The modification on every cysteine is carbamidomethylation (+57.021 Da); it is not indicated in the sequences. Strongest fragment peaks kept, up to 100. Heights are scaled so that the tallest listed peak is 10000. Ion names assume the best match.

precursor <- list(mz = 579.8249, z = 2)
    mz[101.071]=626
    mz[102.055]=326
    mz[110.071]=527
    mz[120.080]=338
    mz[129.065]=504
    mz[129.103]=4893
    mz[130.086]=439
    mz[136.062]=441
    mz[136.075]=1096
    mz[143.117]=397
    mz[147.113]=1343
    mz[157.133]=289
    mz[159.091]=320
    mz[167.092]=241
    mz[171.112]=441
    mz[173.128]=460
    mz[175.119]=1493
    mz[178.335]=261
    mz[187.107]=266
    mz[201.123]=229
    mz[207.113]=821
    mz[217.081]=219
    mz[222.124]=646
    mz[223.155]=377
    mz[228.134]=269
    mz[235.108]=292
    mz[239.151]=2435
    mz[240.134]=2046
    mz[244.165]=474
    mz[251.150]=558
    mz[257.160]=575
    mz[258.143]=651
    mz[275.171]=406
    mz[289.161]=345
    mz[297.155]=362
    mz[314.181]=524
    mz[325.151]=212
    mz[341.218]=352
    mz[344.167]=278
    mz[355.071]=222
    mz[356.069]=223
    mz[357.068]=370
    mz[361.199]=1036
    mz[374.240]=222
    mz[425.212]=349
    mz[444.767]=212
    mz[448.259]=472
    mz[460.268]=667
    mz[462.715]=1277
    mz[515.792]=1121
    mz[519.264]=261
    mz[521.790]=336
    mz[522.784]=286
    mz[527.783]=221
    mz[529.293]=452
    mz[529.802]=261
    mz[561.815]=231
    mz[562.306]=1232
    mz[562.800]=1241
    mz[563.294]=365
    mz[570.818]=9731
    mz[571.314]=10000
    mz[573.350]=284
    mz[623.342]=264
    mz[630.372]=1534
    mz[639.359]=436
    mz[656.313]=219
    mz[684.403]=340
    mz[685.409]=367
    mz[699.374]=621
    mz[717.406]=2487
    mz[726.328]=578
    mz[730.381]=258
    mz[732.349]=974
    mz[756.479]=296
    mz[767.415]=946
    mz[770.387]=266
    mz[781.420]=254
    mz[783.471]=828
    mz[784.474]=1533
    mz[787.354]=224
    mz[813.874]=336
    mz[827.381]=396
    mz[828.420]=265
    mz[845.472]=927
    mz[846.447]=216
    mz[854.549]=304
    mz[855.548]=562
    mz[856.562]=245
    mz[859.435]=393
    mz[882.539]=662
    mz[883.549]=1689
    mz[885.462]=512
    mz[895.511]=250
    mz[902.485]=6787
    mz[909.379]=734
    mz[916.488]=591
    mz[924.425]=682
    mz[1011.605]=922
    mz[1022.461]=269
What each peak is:
- y1, 175.119
- y2, 361.199
- y3, 460.268
- y4, 573.350
- y5, 630.372
- y6, 717.406
- y7, 845.472
- y8, 902.485
- y9^2+, 515.792
- b2, 257.160
- b3, 314.181
- b7, 699.374
- y2-NH3, 344.167
- y8-NH3, 885.462
- b2-H2O, 239.151
- b2-NH3, 240.134
- b3-NH3, 297.155
- b4-NH3, 425.212
- b8-NH3, 781.420
- a1, 101.071
- prec-H2O^2+, 570.818
- prec-NH3^2+, 571.314
- internal GL-CO, 143.117
- internal GL, 171.112
- internal SGL, 258.143
- immonium W, 159.091
Plausible peptides:
#1 QKGQSGLVWR | 0.99
Precursor mass error: +4.1 ppm
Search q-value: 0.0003
Likely interfering peptide: IRELTAVVQK/2 at m/z 578.86, with y1 147.113, y2 275.171, y3 374.240, b6 684.403, b7 783.471, b8 882.539

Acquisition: The peptides come from proteins digested with trypsin. Data were collected on Q Exactive.